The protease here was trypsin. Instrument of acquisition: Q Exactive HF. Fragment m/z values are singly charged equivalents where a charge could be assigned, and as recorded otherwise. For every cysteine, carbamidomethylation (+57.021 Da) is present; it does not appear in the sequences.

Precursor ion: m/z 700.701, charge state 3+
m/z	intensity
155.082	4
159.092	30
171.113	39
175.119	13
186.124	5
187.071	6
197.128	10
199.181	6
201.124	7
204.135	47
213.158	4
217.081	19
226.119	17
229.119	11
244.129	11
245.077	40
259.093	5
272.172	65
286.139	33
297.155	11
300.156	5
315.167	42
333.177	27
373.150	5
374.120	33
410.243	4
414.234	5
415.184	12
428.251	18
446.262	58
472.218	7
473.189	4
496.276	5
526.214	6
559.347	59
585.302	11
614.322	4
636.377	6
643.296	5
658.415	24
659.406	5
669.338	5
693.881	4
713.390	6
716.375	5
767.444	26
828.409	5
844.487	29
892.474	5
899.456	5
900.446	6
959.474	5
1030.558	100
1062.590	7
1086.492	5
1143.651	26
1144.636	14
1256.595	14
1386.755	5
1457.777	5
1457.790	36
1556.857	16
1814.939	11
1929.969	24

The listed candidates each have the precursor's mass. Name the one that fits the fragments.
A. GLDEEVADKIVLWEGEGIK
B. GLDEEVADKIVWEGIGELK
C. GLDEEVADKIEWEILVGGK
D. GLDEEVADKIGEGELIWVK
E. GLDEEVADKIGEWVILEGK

Chosen: E (GLDEEVADKIGEWVILEGK). For the b and y ions, the match counts are 15 for A, 16 for B, 14 for C, 15 for D and 20 for E.

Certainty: very strong, 99%
Interpreted peaks: 204.135 y2 +GK; 333.177 y3 +E; 446.262 y4 +L; 559.347 y5 +I; 658.415 y6 +V; 844.487 y7 +W; 1030.558 y9 +GE; 1143.651 y10 +I; 636.377 y11++ +K; 1386.755 y12 +D; 693.881 y12++; 1457.790 y13 +A; 1556.857 y14 +V; 1814.939 y16 +EE; 1929.969 y17 +D; 171.113 b2 +GL; 286.139 b3 +D; 415.184 b4 +E; 643.296 b6 +EV; 1256.595 b12; 186.124 y2-H2O; 315.167 y3-H2O; 428.251 y4-H2O; 414.234 y7-NH3++; 899.456 y16-NH3++; 526.214 b5-H2O; 187.071 AD internal; 201.124 LD-CO internal; 213.158 VI internal; 217.081 DE-CO internal; 229.119 LD internal; 244.129 DK internal; 245.077 DE internal; 259.093 EE internal; 300.156 EVA internal; 373.150 GEW internal; 374.120 DEE internal; 472.218 GEWV internal; 473.189 DEEV internal; 159.092 imm(W)